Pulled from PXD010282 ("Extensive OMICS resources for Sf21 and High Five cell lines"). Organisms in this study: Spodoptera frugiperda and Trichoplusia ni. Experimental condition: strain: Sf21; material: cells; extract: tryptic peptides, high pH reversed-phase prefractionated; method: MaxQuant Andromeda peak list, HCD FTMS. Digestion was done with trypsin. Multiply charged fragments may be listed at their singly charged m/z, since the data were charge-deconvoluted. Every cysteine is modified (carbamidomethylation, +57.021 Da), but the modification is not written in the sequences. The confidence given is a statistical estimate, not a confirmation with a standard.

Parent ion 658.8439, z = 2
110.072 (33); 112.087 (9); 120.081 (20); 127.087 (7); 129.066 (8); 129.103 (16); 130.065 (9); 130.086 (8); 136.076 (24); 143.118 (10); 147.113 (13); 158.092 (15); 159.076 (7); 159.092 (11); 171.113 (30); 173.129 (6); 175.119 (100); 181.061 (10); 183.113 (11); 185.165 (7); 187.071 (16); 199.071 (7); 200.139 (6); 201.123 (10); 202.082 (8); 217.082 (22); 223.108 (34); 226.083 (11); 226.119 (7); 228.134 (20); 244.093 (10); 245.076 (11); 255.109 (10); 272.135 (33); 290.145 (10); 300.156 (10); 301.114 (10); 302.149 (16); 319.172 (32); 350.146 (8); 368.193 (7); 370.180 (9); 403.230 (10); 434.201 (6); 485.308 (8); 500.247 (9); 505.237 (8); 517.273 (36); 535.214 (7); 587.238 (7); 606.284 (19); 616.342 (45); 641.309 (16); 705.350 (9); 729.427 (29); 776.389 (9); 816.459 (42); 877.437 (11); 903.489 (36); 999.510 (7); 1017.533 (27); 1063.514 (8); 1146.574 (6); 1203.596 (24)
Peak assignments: 112.087 (imm(R-NH3)), 143.118 (a2), 158.092 (y1-NH3), 159.076 (internal-GE-CO), 171.113 (b2), 173.129 (internal-SL-CO), 175.119 (y1), 183.113 (internal-SL-H2O), 187.071 (internal-GE), 200.139 (internal-NL-CO), 201.123 (internal-SL), 202.082 (internal-NS), 226.083 (internal-EN-H2O), 228.134 (internal-NL), 244.093 (internal-EN), 272.135 (y2-H2O), 290.145 (y2), 300.156 (b3), 301.114 (internal-GEN), 403.230 (y3), 500.247 (y4-NH3), 517.273 (y4), 616.342 (y5), 729.427 (y6), 816.459 (y7), 903.489 (y8), 1017.533 (y9), 1146.574 (y10), 1203.596 (y11)
ID: LGENSSLVNLDR
Confidence in the match: 99%
Other candidates: none
Modified residues: none
Formula: C54H93N17O21
Monoisotopic mass: 1315.6732 Da
Precursor mass error: +0.0 ppm
Matched intensity: 57%
Bond coverage: 11 of 11
Peptide ends: one end was not made by the enzyme